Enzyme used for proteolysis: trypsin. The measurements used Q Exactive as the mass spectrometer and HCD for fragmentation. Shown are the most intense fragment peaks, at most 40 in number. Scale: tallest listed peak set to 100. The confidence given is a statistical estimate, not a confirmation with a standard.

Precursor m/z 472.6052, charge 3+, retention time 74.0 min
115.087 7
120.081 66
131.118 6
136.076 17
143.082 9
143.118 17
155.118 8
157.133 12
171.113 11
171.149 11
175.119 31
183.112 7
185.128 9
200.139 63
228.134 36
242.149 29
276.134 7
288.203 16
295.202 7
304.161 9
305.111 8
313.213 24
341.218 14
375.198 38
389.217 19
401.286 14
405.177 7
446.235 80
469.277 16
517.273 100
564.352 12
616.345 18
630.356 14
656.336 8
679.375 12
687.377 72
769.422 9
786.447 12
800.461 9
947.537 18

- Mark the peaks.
  175.12 = y1, 304.16 = y2, 375.20 = y3, 446.24 = y4, 517.27 = y5, 630.36 = y6, 687.38 = y7, 800.46 = y8, 947.54 = y9, 228.13 = b2, 341.22 = b3, 469.28 = b4, 616.35 = b5, 786.45 = b7, 769.42 = b7-NH3, 200.14 = a2, 115.09 = internal AA-CO, 143.08 = internal AA, 143.12 = internal LG-CO, 157.13 = internal LA-CO, 171.11 = internal LG, 185.13 = internal LA, 242.15 = internal IQ, 276.13 = internal QF, 389.22 = internal IQF, 120.08 = imm F

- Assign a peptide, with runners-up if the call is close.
  1. NIIQFLGLAAAER | 0.99

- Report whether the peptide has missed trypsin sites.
  Zero.